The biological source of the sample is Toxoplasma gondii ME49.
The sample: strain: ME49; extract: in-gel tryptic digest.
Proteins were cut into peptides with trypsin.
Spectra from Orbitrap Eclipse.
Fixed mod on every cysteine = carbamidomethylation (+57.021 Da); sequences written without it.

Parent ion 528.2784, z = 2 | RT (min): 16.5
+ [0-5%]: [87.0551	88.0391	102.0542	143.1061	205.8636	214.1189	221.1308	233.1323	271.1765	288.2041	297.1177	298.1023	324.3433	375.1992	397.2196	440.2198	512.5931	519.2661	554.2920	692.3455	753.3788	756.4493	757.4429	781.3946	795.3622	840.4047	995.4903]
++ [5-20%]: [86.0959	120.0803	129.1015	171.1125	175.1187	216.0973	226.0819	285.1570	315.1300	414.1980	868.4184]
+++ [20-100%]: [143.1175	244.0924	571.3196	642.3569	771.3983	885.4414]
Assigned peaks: 175.1187 [y1 +R], 375.1992 [y3 +AE], 571.3196 [y5 +PV], 642.3569 [y6 +A], 771.3983 [y7 +E], 885.4414 [y8 +N], 171.1125 [b2 +AV], 285.1570 [b3 +N], 414.1980 [b4 +E], 554.2920 [y5-NH3], 868.4184 [y8-NH3], 143.1175 [a2], 214.1189 [int VN], 216.0973 [int NE-CO], 226.0819 [int NE-H2O], 244.0924 [int NE], 297.1177 [int NEA-H2O], 315.1300 [int NEA], 87.0551 [imm. N], 102.0542 [imm. E]
Peptide: AVNEAPVAER (99%)
Modified residues: none | Calculated mass: 1054.5407 Da | Error: +1.4 ppm | Share of listed intensity explained: 81% | Organism: Toxoplasma gondii | Residues the ladder does not order: A1-V2, P6-V7, A8-E9